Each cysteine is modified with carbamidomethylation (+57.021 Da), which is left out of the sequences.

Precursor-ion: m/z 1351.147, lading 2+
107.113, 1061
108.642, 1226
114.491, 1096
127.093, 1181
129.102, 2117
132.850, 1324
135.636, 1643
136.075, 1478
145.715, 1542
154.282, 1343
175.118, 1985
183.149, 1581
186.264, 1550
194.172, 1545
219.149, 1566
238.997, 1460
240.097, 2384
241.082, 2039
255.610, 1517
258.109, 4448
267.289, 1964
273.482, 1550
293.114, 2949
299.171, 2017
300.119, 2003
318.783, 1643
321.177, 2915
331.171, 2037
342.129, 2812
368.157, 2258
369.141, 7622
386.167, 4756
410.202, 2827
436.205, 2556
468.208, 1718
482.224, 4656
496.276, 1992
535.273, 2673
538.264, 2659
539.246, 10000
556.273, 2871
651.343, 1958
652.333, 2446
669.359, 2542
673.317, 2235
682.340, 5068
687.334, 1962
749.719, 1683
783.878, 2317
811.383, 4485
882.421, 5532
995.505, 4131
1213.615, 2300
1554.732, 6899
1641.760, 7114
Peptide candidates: {"QEQLGIYEVSPEDFALAEFVDSSK": "99%"}
Mods: none | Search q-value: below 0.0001 | Source protein: Na(+)-translocating NADH-quinone reductase subunit A (nqrA, A0A2M8TJM8) | Location: 408-431
Ions assigned:
mz,ion
321.177,y3
436.205,y4
535.273,y5
682.340,y6
811.383,y7
882.421,y8
995.505,y9
1213.615,y11
1554.732,y14
1641.760,y15
258.109,b2
386.167,b3
556.273,b5
669.359,b6
129.102,y1-H2O
240.097,b2-H2O
241.082,b2-NH3
368.157,b3-H2O
369.141,b3-NH3
482.224,b4-NH3
538.264,b5-H2O
539.246,b5-NH3
651.343,b6-H2O
652.333,b6-NH3
293.114,internal-YE
299.171,internal-QLG
342.129,internal-PED
673.317,internal-PEDFAL
136.075,imm Y

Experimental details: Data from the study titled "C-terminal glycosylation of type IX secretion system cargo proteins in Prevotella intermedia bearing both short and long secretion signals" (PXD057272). This one is from Prevotella intermedia ATCC 25611 = DSM 20706. enzyme=trypsin. Mass spectrometer: Orbitrap Fusion Lumos.